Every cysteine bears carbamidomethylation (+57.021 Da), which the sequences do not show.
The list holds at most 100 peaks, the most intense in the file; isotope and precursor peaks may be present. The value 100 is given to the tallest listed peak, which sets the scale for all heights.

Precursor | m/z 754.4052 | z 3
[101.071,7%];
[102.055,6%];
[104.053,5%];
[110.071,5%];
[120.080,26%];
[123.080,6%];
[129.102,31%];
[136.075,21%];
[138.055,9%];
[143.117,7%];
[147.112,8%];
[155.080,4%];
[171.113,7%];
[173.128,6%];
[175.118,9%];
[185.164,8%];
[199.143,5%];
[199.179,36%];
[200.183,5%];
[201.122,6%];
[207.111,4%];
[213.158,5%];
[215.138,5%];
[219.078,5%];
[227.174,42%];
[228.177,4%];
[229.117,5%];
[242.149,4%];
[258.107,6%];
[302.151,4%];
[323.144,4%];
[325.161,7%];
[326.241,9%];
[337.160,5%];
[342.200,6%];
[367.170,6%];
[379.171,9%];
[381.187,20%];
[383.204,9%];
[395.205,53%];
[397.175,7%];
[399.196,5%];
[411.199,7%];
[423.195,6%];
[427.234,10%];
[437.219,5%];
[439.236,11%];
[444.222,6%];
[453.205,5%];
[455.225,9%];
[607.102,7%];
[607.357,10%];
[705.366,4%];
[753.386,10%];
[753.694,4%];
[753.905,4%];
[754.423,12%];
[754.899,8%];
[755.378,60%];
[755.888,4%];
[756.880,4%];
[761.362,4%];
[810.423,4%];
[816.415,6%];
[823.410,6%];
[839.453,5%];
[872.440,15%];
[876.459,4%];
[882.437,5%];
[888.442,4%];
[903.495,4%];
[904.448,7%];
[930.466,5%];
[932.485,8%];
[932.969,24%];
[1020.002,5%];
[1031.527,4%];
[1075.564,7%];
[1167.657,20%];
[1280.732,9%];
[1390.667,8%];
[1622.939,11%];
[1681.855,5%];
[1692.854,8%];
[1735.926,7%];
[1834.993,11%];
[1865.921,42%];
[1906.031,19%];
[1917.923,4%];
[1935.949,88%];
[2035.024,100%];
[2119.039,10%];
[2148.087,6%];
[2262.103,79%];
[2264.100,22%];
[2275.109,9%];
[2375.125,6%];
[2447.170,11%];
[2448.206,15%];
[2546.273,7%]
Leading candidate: ILVAGDTMDSVKQSAALCLLR [high]
Formula: C96H169N27O31S2
Precursor mass error: +0.8 ppm
Bonds covered: 8 of 20
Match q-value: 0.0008
Species: Mus musculus
Observed mass: 2260.194 Da
Fragment assignments:
- y19, 2035.024
- y18, 1935.949
- b2, 227.174
- a2, 199.179
- y17^2, 932.969
- b3, 326.241
- y1, 175.118
- y15, 1692.854
- y16^2, 904.448
- immonium Q, 101.071
- y20, 2148.087
- immonium M, 104.053
- a2 iso1, 200.183
- b2 iso1, 228.177
- y8, 903.495
- y18-H2O, 1917.923

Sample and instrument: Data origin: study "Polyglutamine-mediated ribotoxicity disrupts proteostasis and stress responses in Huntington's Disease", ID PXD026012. Species in the dataset: Homo sapiens and Mus musculus. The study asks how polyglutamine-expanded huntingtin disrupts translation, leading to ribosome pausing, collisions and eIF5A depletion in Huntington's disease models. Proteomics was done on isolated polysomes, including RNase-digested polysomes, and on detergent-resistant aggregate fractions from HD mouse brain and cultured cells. Digested with trypsin. These are deconvoluted peaks, so an ion of higher charge, the precursor included, can appear at its 1+ m/z.